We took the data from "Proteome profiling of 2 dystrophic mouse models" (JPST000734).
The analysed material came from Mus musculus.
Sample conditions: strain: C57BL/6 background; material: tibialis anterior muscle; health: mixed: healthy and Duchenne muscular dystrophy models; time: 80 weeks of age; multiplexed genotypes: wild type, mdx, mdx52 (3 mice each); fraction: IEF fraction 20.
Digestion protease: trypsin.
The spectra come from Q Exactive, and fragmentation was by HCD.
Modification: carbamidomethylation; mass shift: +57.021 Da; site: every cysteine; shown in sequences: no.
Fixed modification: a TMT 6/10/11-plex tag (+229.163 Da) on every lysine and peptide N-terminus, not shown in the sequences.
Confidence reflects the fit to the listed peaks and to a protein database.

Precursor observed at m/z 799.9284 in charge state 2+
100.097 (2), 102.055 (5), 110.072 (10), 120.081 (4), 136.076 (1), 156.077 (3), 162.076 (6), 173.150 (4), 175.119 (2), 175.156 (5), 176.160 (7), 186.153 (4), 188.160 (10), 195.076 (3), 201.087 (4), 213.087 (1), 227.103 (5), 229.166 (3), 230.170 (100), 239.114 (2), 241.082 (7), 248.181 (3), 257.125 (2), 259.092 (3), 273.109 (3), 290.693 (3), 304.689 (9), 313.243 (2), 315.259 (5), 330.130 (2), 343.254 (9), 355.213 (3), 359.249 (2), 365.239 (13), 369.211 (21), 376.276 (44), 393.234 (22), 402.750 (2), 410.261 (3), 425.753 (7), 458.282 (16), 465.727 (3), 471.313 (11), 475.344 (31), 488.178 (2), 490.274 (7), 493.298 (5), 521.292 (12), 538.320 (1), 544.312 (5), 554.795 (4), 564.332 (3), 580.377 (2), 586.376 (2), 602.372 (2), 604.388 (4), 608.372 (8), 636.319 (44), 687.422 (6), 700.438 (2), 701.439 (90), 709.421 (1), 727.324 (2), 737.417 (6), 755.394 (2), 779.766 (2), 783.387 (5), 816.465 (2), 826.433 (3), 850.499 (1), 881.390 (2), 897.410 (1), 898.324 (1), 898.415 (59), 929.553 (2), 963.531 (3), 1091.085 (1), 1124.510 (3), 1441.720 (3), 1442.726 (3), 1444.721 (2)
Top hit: YQDFDPEVK (secure)
Modifications: only the fixed ones | Matched intensity: 65% | Backbone bonds with an ion: 8 of 8 | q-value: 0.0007 | From protein: Prothrombin (F2, P19221) | Species: Mus musculus | Measured neutral mass: 1597.842 Da
Explained peaks: 102.06 -> imm. E; 120.08 -> imm. F; 136.08 -> imm. Y; 213.09 -> internal-DP; 227.10 -> internal-PE; 230.17 -> cleaved tag; 359.25 -> y1-NH3; 365.24 -> a1; 376.28 -> y1; 393.23 -> b1; 475.34 -> y2; 493.30 -> a2; 521.29 -> b2; 586.38 -> y3-H2O; 604.39 -> y3; 636.32 -> b3; 701.44 -> y4; 755.39 -> a4; 783.39 -> b4; 816.47 -> y5; 881.39 -> b5-NH3; 898.42 -> b5; 963.53 -> y6; 1124.51 -> b7